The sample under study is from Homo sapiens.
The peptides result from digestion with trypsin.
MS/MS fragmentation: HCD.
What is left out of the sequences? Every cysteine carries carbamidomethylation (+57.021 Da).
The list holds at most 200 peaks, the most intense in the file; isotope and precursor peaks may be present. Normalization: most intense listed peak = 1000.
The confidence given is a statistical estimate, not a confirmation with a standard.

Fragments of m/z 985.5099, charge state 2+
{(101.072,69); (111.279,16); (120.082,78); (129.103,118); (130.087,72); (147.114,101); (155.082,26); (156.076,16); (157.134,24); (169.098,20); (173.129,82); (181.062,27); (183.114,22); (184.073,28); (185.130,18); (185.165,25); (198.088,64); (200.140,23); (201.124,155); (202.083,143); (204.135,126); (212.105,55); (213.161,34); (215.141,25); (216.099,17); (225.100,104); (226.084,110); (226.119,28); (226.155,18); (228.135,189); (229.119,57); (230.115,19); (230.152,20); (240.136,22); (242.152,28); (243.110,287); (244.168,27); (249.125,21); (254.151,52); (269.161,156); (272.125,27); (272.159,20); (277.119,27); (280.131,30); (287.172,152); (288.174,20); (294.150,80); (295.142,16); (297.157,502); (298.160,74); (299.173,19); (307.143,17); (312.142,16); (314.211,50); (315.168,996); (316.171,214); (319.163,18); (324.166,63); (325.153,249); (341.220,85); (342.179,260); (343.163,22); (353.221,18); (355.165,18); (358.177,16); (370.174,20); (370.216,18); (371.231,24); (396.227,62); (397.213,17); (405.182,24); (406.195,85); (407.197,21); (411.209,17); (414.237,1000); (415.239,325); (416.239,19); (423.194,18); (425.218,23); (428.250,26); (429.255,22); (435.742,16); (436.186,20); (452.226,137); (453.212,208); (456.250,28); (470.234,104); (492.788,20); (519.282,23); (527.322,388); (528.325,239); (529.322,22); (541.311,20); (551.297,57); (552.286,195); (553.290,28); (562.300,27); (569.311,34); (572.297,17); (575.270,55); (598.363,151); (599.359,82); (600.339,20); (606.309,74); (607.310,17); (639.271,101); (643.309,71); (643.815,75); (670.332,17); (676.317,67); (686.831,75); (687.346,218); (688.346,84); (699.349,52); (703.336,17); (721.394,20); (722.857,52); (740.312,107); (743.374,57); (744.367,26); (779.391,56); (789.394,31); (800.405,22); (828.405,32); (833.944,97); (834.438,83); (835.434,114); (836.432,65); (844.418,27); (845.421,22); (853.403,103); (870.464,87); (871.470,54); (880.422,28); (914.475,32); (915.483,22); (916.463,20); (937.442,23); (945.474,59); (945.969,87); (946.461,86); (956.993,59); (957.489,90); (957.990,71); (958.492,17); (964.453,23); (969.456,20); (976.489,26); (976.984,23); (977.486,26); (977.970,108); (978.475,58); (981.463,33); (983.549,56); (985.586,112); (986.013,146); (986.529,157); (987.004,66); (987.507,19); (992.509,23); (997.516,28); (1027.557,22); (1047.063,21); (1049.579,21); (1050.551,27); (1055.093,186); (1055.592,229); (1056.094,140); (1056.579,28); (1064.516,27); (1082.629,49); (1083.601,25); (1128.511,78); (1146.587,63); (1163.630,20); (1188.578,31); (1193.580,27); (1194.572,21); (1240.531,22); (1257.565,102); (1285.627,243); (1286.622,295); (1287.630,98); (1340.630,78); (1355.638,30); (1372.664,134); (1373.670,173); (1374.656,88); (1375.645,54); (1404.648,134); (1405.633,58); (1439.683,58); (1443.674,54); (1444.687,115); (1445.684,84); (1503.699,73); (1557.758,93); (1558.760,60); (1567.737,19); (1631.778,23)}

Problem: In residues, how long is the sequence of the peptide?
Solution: The peptide has 19 residues.

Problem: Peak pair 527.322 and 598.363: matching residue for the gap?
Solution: The residue matching the gap of 71.041 is alanine (A), residue mass 71.037.

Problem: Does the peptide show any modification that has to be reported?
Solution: Yep: carbamylation on the N-terminus.

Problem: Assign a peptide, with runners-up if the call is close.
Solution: (carb)-GTIVLASPGWTTHSISDGK
Reliability: 0.99
Close rivals: none

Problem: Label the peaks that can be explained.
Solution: y1-18 129.103, y1-17 130.087, y1 147.114, internal PG 155.082, internal LA-28 157.134, internal SI-28 173.129, internal SI-18 183.114, b2-18 184.073, internal LA 185.130, internal IV-28 185.165, internal SI 201.124, b2 202.083, y2 204.135, internal IV 213.161, internal TI 215.141, internal HS 225.100, a3 287.172, a3 M+1 288.174, b3-18 297.157, b3-18 M+1 298.160, internal TIV 314.211, b3 315.168, b3 M+1 316.171, y3 319.163, internal VLAS 371.231, b4-18 396.227, y4 406.195, y4 M+1 407.197, b4 414.237, b4 M+1 415.239, b4 M+2 416.239, internal HSIS 425.218, y5 519.282, b5 527.322, b5 M+1 528.325, b6 598.363, y6 606.309, y6 M+1 607.310, y12(2+) 643.309, y12(2+) M+1 643.815, y13(2+) 686.831, y7 743.374, y8 844.418, y8 M+1 845.421, y9 945.474, y11 1188.578, y12 1285.627, y12 M+1 1286.622, y12 M+2 1287.630, y13-17 1355.638, y13 1372.664, y13 M+1 1373.670